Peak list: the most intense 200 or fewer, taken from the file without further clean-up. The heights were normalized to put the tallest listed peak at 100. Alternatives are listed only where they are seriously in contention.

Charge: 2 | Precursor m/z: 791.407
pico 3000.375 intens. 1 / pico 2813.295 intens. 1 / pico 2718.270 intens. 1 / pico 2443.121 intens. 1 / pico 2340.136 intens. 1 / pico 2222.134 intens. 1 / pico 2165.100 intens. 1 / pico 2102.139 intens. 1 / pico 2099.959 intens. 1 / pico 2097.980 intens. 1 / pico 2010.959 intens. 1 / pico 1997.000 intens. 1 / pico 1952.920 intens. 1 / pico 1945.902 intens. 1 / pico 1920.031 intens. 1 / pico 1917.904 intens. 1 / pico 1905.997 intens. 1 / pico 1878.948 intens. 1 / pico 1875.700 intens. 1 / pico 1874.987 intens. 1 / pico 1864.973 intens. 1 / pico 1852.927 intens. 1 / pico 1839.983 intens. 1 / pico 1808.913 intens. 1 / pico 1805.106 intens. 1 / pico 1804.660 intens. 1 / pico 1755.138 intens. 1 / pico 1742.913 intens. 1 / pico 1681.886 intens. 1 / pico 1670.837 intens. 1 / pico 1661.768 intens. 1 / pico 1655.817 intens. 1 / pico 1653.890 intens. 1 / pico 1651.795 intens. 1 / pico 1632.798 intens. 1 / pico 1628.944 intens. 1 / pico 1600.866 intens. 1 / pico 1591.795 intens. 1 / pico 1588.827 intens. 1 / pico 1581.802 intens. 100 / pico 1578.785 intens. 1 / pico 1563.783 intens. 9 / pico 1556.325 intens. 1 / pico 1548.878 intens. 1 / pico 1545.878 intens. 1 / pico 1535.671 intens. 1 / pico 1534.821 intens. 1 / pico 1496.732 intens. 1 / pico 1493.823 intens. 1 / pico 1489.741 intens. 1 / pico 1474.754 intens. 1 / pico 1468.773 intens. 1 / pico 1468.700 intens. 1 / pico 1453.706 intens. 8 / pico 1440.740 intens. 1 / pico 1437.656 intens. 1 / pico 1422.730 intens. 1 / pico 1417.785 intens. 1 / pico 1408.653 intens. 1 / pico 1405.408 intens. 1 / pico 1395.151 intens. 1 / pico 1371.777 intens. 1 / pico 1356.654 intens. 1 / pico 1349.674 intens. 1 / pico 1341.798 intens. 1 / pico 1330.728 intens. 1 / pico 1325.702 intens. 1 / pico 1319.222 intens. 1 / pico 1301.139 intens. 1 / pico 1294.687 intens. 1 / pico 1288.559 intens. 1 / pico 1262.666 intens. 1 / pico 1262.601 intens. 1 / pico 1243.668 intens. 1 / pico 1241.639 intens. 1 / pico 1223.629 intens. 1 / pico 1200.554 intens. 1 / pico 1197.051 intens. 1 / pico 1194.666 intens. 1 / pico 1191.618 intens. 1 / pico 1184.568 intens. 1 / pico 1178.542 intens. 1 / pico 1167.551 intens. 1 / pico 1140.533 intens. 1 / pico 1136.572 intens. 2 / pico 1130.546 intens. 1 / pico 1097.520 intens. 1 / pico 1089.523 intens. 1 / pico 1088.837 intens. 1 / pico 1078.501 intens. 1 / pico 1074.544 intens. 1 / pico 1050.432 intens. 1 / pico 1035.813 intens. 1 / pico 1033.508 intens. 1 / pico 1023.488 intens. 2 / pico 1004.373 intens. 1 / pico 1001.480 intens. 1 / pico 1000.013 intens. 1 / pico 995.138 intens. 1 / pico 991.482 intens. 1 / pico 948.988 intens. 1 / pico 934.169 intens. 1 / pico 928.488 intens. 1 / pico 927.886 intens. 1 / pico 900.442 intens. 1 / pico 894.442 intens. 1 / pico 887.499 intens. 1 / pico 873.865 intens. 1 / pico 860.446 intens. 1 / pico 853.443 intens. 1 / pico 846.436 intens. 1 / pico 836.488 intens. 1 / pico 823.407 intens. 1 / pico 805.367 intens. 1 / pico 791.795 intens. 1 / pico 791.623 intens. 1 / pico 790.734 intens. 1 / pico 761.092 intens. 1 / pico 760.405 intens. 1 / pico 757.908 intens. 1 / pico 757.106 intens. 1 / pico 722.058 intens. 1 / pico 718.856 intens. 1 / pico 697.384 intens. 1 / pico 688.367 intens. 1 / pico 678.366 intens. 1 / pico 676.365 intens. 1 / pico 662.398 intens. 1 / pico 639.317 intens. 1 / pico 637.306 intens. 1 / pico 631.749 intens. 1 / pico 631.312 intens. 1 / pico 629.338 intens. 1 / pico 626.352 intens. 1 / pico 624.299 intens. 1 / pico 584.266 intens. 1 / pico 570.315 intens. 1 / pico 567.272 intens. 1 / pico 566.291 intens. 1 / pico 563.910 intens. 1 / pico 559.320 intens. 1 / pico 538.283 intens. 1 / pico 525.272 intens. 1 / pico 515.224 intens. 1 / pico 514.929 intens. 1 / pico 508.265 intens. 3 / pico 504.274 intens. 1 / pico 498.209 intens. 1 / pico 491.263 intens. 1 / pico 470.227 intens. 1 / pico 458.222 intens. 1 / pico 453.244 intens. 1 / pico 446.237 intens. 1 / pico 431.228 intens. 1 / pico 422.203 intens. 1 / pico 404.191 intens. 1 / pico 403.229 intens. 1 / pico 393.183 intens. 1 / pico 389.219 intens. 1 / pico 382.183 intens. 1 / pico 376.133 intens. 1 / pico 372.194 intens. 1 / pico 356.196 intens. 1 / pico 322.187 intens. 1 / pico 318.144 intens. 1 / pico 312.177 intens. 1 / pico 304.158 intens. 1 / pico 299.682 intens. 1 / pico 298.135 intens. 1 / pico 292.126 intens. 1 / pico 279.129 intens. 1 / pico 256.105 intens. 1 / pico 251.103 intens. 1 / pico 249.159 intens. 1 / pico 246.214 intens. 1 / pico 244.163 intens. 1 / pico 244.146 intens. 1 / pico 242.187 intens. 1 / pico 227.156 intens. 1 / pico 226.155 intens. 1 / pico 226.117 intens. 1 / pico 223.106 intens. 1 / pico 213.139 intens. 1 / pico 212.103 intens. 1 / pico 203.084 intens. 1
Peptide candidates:
1. KPGYLEATVDWFR (prob. 90%)
Modifications: none; Elemental formula: C75H108N18O20; Calculated mass: 1580.7987 Da; Backbone bonds with an ion: 9 of 12; Protein: Inorganic pyrophosphatase (Ppa1, Q9D819); Protein positions: 179-191; Protein's organism: Mus musculus; Precursor neutral mass: 1580.799 Da; Cleavage: one end was not made by the enzyme; Residues whose order the peaks leave open: G3-Y4, V9-D10, F12-R13
Fragment ions: 322.187: y2; 508.265: y3; 823.407: y6; 894.442: y7; 1023.488: y8; 1136.572: y9; 1356.654: y11; 1453.706: y12; 226.155: b2; 446.237: b4; 559.320: b5; 688.367: b6; 860.446: b8; 1074.544: b10; 1581.802: prec

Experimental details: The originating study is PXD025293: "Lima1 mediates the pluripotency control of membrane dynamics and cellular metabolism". Organism of origin: Mus musculus. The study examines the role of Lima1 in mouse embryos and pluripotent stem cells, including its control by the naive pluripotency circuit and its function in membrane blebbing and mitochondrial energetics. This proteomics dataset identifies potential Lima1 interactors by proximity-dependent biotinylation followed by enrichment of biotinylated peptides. Sample details: treatment: proximity-dependent biotinylation of Lima1 interactors; extract: anti-biotin antibody enrichment of biotinylated peptides. Protease: trypsin. Spectra were acquired on timsTOF Pro. The software merged each recognised isotope cluster into one peak at charge 1.